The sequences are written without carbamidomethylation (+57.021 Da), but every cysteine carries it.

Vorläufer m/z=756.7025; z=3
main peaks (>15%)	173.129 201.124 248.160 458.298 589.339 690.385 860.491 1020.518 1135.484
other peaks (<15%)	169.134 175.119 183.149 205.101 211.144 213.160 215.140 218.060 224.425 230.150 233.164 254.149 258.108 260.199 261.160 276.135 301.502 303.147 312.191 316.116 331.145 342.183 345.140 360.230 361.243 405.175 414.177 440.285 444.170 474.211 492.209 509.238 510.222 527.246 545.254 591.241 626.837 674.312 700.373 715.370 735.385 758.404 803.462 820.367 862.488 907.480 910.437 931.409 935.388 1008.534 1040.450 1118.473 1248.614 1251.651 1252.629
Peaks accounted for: 248.160 is y2 +TK; 361.243 is y3 +I; 458.298 is y4 +P; 589.339 is y5 +M; 690.385 is y6 +T; 803.462 is y7 +I; 860.491 is y8 +G; 1020.518 is y9 +C; 1248.614 is y11 +DI; 201.124 is b2 +SI; 474.211 is b5 +GTD; 545.254 is b6 +A; 1135.484 is b11; 440.285 is y4-H2O; 527.246 is b6-H2O; 674.312 is b7-H2O; 931.409 is b9-H2O; 1118.473 is b11-NH3; 173.129 is a2; 230.150 is a3; 183.149 is internal PI-CO; 211.144 is internal PI; 215.140 is internal IT; 218.060 is internal CG; 258.108 is internal QE; 276.135 is internal FQ; 312.191 is internal PIT; 331.145 is internal ICG; 342.183 is internal MPI; 345.140 is internal GTDA; 405.175 is internal FQE; 444.170 is internal QEAD
Rank 1: SIGTDAFQEADICGITMPITK
Match confidence: almost certain, 99%
Elemental formula: C97H158N24O34S2
Explained intensity: 72%
Bonds covered: 13 of 20
Measured neutral mass: 2267.086 Da

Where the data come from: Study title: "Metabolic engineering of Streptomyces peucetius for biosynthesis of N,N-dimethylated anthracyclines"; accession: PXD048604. Organism of origin: Streptomyces peucetius subsp. caesius. Digestion: trypsin. Acquisition details: instrument Q Exactive HF, fragmentation HCD.